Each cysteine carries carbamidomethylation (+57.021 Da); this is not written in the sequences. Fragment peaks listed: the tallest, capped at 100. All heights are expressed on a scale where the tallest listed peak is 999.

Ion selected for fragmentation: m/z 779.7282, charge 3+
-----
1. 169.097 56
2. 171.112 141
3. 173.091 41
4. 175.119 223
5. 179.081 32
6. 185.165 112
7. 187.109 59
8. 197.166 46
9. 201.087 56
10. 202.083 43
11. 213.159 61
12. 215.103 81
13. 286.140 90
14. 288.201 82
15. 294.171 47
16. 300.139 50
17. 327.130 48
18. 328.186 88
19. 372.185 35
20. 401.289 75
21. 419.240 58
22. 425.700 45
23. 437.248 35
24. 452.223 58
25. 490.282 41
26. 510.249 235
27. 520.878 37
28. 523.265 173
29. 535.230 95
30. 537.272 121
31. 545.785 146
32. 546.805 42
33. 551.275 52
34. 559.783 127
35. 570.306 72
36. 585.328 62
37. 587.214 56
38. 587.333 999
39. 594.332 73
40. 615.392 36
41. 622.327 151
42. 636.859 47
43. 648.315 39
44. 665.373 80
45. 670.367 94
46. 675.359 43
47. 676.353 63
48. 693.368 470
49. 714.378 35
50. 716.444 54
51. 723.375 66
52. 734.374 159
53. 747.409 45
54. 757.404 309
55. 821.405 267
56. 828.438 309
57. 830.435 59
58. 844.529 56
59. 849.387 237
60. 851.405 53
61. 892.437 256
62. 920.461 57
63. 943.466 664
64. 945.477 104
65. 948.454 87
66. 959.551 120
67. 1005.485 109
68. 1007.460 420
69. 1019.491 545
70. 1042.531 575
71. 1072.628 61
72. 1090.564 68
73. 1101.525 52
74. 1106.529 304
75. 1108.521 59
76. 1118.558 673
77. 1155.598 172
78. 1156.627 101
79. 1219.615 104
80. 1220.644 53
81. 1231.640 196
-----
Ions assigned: {"y1 +R": 175.119, "y2 +I": 288.201, "y3 +M": 419.240, "y4 +A": 490.282, "y5 +P": 587.333, "y5++": 294.171, "y6 +M(ox)": 734.374, "y7 +S": 821.405, "y8 +A": 892.437, "y9 +D": 1007.460, "y10 +V": 1106.529, "y11 +I": 1219.615, "b2 +GI": 171.112, "b4 +SN": 372.185, "b6 +LH": 622.327, "b7 +A": 693.368, "b10 +PND": 1019.491, "b10++": 510.249, "b11 +V": 1118.558, "b11++": 559.783, "b12 +I": 1231.640, "b14++ +VD": 723.375, "y5-NH3": 570.306, "y6-CH4SO": 670.367, "y7-CH4SO": 757.404, "y8-CH4SO": 828.438, "y9-CH4SO": 943.466, "y10-CH4SO": 1042.531, "b7-H2O": 675.359, "b11-NH3": 1101.525, "b11-NH3++": 551.275, "a6": 594.332, "a7": 665.373, "a11": 1090.564, "internal-AP": 169.097, "internal-VI-CO": 185.165, "internal-DV-CO": 187.109, "internal-SN": 202.083, "internal-VI": 213.159, "internal-DV": 215.103, "internal-VDA": 286.140, "internal-PAM": 300.139, "internal-PND": 327.130, "internal-DVI": 328.186, "internal-SNLH": 452.223}
Plausible peptides:
  GISNLHAPNDVIVDASM(ox)PAMIR | high
Mods: oxidation on M17
Calculated monoisotopic mass: 2336.1617 Da
Precursor mass error: +0.5 ppm
Bond coverage: 16 of 21
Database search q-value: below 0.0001
Organism: Cupriavidus metallidurans
Residues the ladder does not order: G1-I2, S3-N4, L5-H6, P8-D10

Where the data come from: The sample originates from Cupriavidus metallidurans CH34. Conditions of this sample: medium: Tris-buffered mineral salt medium with sodium gluconate. The protein sample was treated with trypsin for digestion. Setup: Orbitrap Exploris 480, HCD.